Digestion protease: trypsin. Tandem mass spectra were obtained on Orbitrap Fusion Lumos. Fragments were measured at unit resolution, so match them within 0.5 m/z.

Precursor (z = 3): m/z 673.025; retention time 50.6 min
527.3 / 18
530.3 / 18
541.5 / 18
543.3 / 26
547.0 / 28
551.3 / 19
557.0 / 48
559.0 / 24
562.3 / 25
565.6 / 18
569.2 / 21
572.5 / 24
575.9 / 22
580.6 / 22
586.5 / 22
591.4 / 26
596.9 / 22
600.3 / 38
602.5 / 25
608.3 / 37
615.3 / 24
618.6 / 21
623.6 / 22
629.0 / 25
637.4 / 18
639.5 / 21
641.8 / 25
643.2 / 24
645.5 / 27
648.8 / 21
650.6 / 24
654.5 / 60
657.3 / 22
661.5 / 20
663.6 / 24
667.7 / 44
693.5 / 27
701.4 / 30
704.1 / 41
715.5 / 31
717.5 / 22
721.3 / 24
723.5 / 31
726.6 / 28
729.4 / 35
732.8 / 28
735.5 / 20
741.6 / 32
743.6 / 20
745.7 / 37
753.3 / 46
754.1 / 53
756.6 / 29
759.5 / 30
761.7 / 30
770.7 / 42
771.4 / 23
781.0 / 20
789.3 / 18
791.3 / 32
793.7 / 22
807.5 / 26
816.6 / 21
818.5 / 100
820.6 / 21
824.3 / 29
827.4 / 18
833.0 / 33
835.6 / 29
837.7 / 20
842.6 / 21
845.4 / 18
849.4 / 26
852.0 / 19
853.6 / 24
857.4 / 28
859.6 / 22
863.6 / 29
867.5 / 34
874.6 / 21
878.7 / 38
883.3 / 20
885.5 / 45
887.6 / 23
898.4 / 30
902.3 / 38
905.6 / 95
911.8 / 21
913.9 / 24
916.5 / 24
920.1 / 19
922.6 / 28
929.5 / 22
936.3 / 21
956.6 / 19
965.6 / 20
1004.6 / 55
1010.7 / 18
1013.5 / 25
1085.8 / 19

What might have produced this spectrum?
SSSSKSSSFKVSPLTFNVK, very high

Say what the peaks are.
b11^2 or y15^3 = 557.0 | b12^2 = 600.3 | y5 = 608.3 | b8-17 or y6 = 721.3 | y7 = 818.5 | y16^2 = 878.7 | b9 = 885.5 | y8 = 905.6 | b18^2 = 936.3 | y18^2 = 965.6 | y9 = 1004.6 | b10 = 1013.5

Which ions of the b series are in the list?
b9, b10, b12 and b18.

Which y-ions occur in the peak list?
y5, y7, y8, y9, y16 and y18.